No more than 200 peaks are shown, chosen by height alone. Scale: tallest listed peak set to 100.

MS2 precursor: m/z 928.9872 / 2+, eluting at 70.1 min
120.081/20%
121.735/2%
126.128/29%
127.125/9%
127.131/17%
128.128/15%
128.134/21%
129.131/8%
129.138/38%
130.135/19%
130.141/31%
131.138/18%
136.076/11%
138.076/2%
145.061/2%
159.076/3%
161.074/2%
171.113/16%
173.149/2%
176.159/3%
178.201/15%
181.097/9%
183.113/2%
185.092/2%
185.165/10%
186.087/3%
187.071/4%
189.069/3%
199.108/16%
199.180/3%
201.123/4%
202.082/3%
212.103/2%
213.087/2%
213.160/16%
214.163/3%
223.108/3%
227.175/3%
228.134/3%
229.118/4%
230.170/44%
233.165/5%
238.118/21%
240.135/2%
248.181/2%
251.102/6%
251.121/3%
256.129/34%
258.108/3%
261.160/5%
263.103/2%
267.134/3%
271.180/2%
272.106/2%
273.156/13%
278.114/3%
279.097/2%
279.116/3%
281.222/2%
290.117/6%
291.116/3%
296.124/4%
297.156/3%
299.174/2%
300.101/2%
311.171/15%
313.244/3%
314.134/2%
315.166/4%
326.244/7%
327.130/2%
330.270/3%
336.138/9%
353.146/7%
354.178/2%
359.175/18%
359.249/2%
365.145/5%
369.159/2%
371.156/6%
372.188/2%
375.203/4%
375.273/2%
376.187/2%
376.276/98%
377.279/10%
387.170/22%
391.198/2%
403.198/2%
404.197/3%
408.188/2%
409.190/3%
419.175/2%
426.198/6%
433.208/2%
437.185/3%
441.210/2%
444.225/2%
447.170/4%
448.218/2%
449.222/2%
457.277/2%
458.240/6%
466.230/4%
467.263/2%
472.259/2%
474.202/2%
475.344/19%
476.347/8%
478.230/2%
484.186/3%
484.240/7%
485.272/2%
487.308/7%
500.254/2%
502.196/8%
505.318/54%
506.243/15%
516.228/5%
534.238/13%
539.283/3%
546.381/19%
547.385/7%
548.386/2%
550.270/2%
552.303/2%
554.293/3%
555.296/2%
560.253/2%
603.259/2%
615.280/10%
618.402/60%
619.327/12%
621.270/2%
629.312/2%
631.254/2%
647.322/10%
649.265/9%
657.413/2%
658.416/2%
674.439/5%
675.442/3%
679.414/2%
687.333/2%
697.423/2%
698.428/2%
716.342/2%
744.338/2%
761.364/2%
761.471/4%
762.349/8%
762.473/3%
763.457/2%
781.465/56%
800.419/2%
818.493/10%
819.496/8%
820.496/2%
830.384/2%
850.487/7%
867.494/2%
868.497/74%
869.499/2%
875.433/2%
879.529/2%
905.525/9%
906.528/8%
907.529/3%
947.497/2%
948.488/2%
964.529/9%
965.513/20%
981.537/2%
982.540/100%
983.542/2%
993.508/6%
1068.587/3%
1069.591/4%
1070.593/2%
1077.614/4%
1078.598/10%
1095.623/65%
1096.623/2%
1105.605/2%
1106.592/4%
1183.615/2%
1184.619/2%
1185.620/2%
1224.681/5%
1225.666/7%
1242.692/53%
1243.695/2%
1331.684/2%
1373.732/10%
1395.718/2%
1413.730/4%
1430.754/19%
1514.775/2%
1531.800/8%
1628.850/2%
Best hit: LDPTGMFLNSYLEK[TMT6plex]
Confidence in the match: 0.99
Mods: a TMT 6/10/11-plex tag on K14
Elemental formula: C82[13C]4H134N17[15N]O25S
Mass error: +0.3 ppm
Explained intensity: 74%
Backbone bonds with an ion: 12 of 13
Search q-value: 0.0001
From protein: L-gulonolactone oxidase (Gulo, P58710)
Position in protein: 424-437
Neutral mass: 1855.960 Da
Identified fragments:
* 120.081 = Imm-F
* 126.128 = reporter
* 127.125 = reporter
* 127.131 = reporter
* 128.128 = reporter
* 128.134 = reporter
* 129.131 = reporter
* 129.138 = reporter
* 130.135 = reporter
* 130.141 = reporter
* 131.138 = reporter
* 136.076 = Imm-Y
* 159.076 = int TG
* 161.074 = int GM-CO
* 171.113 = int PT-CO
* 181.097 = int PT-H2O
* 185.092 = int DP-CO
* 189.069 = int GM
* 199.108 = int PT
* 201.123 = a2
* 202.082 = int NS
* 213.087 = int DP
* 223.108 = int SY-CO
* 228.134 = int LN
* 229.118 = b2
* 230.170 = intact tag
* 233.165 = int FL-CO
* 238.118 = int PTG-H2O
* 251.102 = int SY
* 251.121 = int MF-CO
* 256.129 = int PTG
* 261.160 = int FL
* 272.106 = int TGM-H2O
* 279.116 = int MF
* 290.117 = int TGM
* 296.124 = int DPT-H2O
* 297.156 = int LNS-H2O
* 314.134 = int DPT
* 315.166 = int LNS
* 336.138 = int GMF
* 359.249 = y1-NH3
* 365.145 = int NSY
* 371.156 = int DPTG
* 375.203 = int FLN
* 376.276 = y1
* 377.279 = y1 isotope
* 387.170 = int PTGM
* 437.185 = int TGMF
* 449.222 = int GMFL
* 466.230 = b5-H2O
* 478.230 = int LNSY
* 484.240 = b5
* 487.308 = y2-H2O
* 505.318 = y2
* 506.243 = int MFLN
* 534.238 = int PTGMF
* 615.280 = b6
* 618.402 = y3
* 647.322 = int PTGMFL
* 744.338 = b7-H2O
* 762.349 = b7
* 763.457 = y4-H2O
* 781.465 = y4
* 850.487 = y5-H2O
* 868.497 = y5
* 869.499 = y5 isotope
* 875.433 = b8
* 964.529 = y6-H2O
* 965.513 = y6-NH3
* 982.540 = y6
* 983.542 = y6 isotope
* 1077.614 = y7-H2O
* 1078.598 = y7-NH3
* 1095.623 = y7
* 1096.623 = y7 isotope
* 1224.681 = y8-H2O
* 1225.666 = y8-NH3
* 1242.692 = y8
* 1243.695 = y8 isotope
* 1373.732 = y9
* 1413.730 = y10-NH3
* 1430.754 = y10
* 1514.775 = y11-NH3
* 1531.800 = y11
* 1628.850 = y12

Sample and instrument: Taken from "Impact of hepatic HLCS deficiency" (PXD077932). The sample originates from Mus musculus. Digestion protease: trypsin. Setup: Orbitrap Fusion Lumos, HCD.